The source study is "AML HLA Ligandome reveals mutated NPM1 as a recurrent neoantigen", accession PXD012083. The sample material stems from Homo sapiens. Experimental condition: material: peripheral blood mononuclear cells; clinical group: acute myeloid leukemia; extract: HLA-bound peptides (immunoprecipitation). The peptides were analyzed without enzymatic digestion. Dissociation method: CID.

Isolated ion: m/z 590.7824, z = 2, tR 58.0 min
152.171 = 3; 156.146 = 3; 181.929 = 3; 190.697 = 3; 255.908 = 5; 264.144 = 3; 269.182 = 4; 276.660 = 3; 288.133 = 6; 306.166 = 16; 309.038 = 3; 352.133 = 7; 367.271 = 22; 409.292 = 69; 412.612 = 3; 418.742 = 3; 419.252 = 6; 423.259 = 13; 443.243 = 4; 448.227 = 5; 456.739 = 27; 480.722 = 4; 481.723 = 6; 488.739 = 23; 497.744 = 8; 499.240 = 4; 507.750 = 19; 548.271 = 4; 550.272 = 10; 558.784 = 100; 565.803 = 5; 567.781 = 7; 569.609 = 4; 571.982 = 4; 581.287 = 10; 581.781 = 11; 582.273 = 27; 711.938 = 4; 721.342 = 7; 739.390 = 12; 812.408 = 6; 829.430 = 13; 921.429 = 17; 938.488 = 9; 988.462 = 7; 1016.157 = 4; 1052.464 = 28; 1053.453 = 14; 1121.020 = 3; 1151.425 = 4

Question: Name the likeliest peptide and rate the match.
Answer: KMAERNVM[Oxidation]W (confidence 99%)

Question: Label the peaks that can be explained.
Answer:
y2-64	288.133
y2	352.133
b8(2+)	488.739
precursor-64(2+)	558.784
precursor-18(2+)	581.781
precursor-17(2+)	582.273
y5	721.342
b7-17	812.408
b7	829.430
y7	921.429
y8-64	988.462
y8	1052.464